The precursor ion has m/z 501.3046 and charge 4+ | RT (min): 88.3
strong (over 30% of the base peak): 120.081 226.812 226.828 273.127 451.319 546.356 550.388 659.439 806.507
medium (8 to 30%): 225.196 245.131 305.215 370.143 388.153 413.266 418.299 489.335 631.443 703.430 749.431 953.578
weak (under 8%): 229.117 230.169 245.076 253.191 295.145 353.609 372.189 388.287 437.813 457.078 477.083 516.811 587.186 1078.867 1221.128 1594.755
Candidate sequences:
1) (tmtpro)-IAGLFFQTGNVVK(tmtpro), very high
PTMs: a TMTpro tag on the N-terminus and a TMTpro tag on K13 | Mass error: -0.8 ppm | Bonds covered: 8 of 12 | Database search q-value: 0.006 | Protein's organism: Bdellovibrio bacteriovorus | Residues whose order the peaks leave open: Q7-V11
Identified fragments:
y1: 451.319
b4: 659.439
b3: 546.356
immonium F: 120.081
b5: 806.507
y2: 550.388
b1: 418.299
whole tag: 305.215
b2: 489.335
y3-H2O: 631.443
b6: 953.578
TGNV internal: 372.189
FF internal: 295.145

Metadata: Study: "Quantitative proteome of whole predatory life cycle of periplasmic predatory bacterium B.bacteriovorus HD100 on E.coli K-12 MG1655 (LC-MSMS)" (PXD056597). Sample species: Bdellovibrio bacteriovorus HD100. Conditions of this sample: strain: HD100 and K-12 MG1655; material: cell pellet; genotype: wild type; medium: Ca/HEPES buffer. The sample was digested using trypsin. The peptides were measured on Orbitrap Fusion Lumos.